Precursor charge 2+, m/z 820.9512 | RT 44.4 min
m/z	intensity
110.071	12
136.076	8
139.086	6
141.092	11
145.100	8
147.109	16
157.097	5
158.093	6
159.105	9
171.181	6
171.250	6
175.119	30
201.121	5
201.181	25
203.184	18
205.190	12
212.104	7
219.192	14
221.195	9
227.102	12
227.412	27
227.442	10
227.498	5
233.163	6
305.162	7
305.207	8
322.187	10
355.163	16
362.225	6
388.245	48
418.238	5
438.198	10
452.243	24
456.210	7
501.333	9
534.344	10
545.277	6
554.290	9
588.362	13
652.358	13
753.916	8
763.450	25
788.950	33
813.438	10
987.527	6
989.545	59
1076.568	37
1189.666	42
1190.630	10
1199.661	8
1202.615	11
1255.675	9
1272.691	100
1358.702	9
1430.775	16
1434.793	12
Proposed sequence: [iTRAQ8plex]-M[Oxidation]LSPEQTVLFR, almost certain
PTMs: an iTRAQ 8-plex tag on the N-terminus and oxidation on M1
Molecular formula: C66[13C]7H121N18[15N]O21S
Calculated mass: 1639.8910 Da
Mass error: -1.9 ppm
Bond coverage: 7 of 10
Neutral mass: 1639.888 Da
Residues the ladder does not order: P4-E5, Q6-T7, V8-L9
Interpreted peaks:
110.071	12	?
136.076	8	?
139.086	6	?
141.092	11	?
145.100	8	?
147.109	16	?
157.097	5	?
158.093	6	y1-17
159.105	9	?
171.181	6	?
171.250	6	?
175.119	30	y1
201.121	5	?
201.181	25	?
203.184	18	?
205.190	12	?
212.104	7	?
219.192	14	?
221.195	9	?
227.102	12	?
227.412	27	?
227.442	10	?
227.498	5	?
233.163	6	?
305.162	7	y2-17
305.207	8	?
322.187	10	y2
355.163	16	int. PEQ
362.225	6	?
388.245	48	?
418.238	5	y3-17
438.198	10	?
452.243	24	b1
456.210	7	int. PEQT
501.333	9	b2-64
534.344	10	y4
545.277	6	?
554.290	9	?
588.362	13	?
652.358	13	b3
753.916	8	?
763.450	25	y6
788.950	33	precursor-64^2+
813.438	10	?
987.527	6	?
989.545	59	y8
1076.568	37	y9
1189.666	42	y10
1190.630	10	?
1199.661	8	?
1202.615	11	?
1255.675	9	?
1272.691	100	?
1358.702	9	?
1430.775	16	?
1434.793	12	?

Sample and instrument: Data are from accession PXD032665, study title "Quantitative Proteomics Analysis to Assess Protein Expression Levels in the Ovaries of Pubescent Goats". Taxonomy: Capra hircus. Sample details: strain: Anhui white goat; material: ovary; itraq mix: prepubertal and pubertal ovaries. Peptides were produced with trypsin as the protease. Instrument of acquisition: Q Exactive HF.